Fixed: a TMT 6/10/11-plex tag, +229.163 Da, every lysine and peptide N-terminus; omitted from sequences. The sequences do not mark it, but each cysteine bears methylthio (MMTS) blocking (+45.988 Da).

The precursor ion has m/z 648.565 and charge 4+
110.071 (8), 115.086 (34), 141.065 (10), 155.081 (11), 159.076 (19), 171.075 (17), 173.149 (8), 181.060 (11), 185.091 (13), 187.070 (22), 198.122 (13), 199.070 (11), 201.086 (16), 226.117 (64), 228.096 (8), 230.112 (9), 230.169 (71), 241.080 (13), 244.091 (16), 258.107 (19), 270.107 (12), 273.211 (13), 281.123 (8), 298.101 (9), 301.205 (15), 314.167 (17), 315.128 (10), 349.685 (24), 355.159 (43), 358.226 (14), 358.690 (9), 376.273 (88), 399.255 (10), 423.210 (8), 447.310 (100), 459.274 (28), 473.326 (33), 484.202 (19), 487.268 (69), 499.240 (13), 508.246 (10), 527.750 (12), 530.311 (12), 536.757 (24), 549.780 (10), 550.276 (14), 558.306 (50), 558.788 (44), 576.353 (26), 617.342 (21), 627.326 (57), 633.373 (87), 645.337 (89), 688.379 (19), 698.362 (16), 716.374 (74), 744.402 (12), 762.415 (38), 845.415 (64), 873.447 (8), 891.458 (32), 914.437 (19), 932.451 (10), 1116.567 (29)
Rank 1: AGEASAESTGAADGAPQEEGEAK (secure)
Formula: C100[13C]8H173N27[15N]2O44
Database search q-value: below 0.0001
Source protein: Brain acid soluble protein 1 (Basp1, Q05175)
Organism: Rattus norvegicus
Residues the ladder does not order: T9-A15, P16-Q17
Assigned peaks: 141.07 = AS-18 internal, 159.08 = AS internal, 187.07 = GE internal, 198.12 = PQ-28 internal, 201.09 = EA internal, 226.12 = PQ internal, 230.11 = ASA internal, 230.17 = tag ion, 244.09 = ADG internal, 258.11 = QE internal, 273.21 = a1, 301.21 = b1, 315.13 = GAAD internal, 355.16 = PQE internal, 358.23 = b2, 376.27 = y1, 447.31 = y2, 459.27 = a3, 484.20 = PQEE internal, 487.27 = b3, 530.31 = a4, 549.78 = y8-18^2, 550.28 = y8-17^2, 558.31 = b4, 558.79 = y8^2, 576.35 = y3, 617.34 = a5, 627.33 = b5-18, 633.37 = y4, 645.34 = b5, 688.38 = a6, 698.36 = b6-18, 716.37 = b6, 744.40 = y5-18, 762.42 = y5, 845.42 = b7, 873.45 = y6-18, 891.46 = y6, 914.44 = b8-18, 932.45 = b8, 1116.57 = y8

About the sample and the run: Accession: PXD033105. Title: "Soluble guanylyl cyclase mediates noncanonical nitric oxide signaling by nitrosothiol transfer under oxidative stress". The study's record names Mus musculus and Rattus norvegicus. The digesting enzyme was trypsin. Recorded on Q Exactive HF.